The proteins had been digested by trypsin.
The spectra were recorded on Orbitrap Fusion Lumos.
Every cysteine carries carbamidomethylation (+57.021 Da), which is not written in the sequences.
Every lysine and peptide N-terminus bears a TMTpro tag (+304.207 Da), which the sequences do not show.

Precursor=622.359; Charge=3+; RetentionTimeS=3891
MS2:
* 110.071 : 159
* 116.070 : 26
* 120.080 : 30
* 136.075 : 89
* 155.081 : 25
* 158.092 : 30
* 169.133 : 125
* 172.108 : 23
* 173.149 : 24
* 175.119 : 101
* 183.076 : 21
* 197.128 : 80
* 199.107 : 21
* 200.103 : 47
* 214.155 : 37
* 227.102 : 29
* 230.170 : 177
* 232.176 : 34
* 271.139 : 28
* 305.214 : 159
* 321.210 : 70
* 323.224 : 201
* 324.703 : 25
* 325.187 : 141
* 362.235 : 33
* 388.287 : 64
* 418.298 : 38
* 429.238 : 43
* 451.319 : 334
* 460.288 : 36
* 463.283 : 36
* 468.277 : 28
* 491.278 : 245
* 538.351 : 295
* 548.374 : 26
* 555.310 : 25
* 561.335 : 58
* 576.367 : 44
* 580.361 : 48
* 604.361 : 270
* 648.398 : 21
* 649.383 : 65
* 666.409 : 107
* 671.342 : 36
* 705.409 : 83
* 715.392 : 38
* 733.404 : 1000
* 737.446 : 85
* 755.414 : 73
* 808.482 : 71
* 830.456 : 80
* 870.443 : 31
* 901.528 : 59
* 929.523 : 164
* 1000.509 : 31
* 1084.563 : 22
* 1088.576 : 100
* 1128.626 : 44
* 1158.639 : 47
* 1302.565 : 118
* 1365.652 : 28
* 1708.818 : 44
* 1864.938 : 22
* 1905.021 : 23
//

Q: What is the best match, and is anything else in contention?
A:
#1 GELEPVQAAQSK 0.99

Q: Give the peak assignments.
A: internal PV-CO = 169.133, internal QA-CO = 172.108, internal PV = 197.128, internal EP-CO = 199.107, internal QA = 200.103, internal EP = 227.102, internal QAA = 271.139, tag ion = 305.214, y3-H2O^2+ = 324.703, internal PVQ = 325.187, b1 = 362.235, y1 = 451.319, a2 = 463.283, b2 = 491.278, y2 = 538.351, a3 = 576.367, b3 = 604.361, y3-H2O = 648.398, y3-NH3 = 649.383, y3 = 666.409, a4 = 705.409, b4-H2O = 715.392, b4 = 733.404, y4 = 737.446, y5 = 808.482, b5 = 830.456, a6 = 901.528, b6 = 929.523, b8 = 1128.626

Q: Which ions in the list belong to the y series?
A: y1, y2, y3, y4 and y5.

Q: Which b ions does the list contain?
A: b1, b2, b3, b4, b5, b6 and b8.

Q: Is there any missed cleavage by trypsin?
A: Missed sites: 0.

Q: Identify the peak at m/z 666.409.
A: The ion y3 accounts for m/z 666.409: the last 3 residues (QSK), charge 1+.